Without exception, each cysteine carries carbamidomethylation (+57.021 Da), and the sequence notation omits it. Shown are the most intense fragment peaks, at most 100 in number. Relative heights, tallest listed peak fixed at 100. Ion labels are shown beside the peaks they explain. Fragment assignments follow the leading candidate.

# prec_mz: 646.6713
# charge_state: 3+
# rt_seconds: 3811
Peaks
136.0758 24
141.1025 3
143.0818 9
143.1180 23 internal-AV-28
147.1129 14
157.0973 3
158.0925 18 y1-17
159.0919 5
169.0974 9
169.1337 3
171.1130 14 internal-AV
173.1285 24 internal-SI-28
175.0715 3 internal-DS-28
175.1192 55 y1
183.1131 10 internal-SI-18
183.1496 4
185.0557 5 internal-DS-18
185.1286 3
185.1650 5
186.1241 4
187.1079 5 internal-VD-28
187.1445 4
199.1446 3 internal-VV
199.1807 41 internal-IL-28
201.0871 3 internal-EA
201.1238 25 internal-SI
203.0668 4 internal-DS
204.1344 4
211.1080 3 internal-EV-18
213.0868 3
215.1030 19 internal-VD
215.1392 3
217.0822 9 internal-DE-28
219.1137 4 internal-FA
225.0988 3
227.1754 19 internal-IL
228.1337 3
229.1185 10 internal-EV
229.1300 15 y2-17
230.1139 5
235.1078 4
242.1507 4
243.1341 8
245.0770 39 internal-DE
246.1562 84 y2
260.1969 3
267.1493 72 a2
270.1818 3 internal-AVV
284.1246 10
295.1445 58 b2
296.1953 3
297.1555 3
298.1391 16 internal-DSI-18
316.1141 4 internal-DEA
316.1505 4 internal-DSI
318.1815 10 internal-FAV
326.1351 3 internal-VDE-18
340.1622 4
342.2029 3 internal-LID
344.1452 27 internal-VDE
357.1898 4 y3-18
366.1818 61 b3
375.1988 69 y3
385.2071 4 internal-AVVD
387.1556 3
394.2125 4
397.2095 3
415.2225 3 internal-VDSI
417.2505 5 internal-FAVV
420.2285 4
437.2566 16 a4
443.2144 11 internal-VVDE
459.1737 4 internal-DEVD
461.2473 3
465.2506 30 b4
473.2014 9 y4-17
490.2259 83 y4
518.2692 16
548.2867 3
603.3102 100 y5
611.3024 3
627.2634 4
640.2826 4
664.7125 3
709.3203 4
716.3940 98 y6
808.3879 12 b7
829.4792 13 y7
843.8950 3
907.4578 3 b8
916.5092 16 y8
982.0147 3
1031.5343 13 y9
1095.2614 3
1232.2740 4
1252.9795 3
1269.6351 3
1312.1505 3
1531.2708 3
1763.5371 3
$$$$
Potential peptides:
  FFAVVDEVDSILIDEAR [firm]
Modified residues: none
Explained intensity: 84%
Bonds covered: 13 of 16
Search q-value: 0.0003
Organism: Vibrio anguillarum
Neutral mass: 1936.992 Da

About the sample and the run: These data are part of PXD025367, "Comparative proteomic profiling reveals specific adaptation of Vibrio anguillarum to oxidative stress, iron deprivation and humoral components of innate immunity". Source organism: Vibrio anguillarum. Peptides were produced with trypsin as the protease. The instrument was Q Exactive, and the fragmentation method was HCD.